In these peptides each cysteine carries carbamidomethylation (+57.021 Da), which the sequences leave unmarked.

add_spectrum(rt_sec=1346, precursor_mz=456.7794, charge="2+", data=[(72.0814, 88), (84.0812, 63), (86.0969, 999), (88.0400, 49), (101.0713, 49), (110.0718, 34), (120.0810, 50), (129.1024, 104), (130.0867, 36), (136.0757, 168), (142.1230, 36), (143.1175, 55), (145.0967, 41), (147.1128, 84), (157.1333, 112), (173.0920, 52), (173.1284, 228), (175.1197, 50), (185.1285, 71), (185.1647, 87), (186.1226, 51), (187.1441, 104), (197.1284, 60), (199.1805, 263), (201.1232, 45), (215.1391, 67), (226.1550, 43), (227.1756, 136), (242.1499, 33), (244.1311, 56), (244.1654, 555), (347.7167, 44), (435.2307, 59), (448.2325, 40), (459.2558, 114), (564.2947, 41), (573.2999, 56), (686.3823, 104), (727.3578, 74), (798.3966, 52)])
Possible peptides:
#1 SIQVIQPK: toss-up
Peak labels: 72.0814 V immonium | 84.0812 K-NH3 immonium | 86.0969 L/I immonium | 101.0713 Q immonium | 129.1024 y1-H2O | 130.0867 y1-NH3 | 147.1128 y1 | 173.1284 a2 | 201.1232 b2 | 226.1550 y2-H2O | 242.1499 internal-IQ | 244.1654 y2

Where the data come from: In terms of species, the sample is from Psylliodes chrysocephalus. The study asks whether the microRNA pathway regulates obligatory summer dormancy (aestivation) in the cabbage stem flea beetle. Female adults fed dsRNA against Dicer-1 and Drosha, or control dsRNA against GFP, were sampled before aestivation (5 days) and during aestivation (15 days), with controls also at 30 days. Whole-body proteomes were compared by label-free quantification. Sample conditions: material: whole body, adult females (pool of 4). enzyme=trypsin. The instrument was Q Exactive, and the fragmentation method was HCD.